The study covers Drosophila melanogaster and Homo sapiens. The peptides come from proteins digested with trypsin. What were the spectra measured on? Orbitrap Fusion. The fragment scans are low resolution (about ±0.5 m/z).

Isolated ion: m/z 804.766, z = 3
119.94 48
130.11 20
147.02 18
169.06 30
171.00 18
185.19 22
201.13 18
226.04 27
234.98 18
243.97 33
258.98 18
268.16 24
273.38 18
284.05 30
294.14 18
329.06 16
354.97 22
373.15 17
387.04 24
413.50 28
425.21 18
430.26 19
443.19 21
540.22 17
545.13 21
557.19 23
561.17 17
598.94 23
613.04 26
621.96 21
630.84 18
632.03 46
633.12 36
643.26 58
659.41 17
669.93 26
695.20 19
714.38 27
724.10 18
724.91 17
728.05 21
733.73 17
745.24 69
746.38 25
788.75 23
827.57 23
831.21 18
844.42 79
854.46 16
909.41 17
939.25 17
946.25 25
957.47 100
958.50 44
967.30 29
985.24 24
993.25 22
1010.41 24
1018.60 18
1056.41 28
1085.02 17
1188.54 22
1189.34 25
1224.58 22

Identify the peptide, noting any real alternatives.
1) VASELMNSLQDPAVIVLADWLK, probability 0.99

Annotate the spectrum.
ion	m/z
y(1)	147.02
b(2)	171.00
y(6)++ or b(7)++	373.15
b(4)	387.04
y(4)	561.17
y(11)++ or b(6)-H2O	613.04
y(5)	632.03
b(12)++	643.26
y(6) or b(7)	745.24
y(7)	844.42
y(8)	957.47
y(8) iso1	958.50
y(9) or b(10)-NH3	1056.41
b(11)	1188.54
y(11)	1224.58

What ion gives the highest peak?
What appears at m/z 957.47 is y(8), namely the last 8 residues (IVLADWLK), charge 1+.

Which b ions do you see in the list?
b2, b4, b11 and b12.

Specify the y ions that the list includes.
y1, y4, y5, y7, y8 and y11.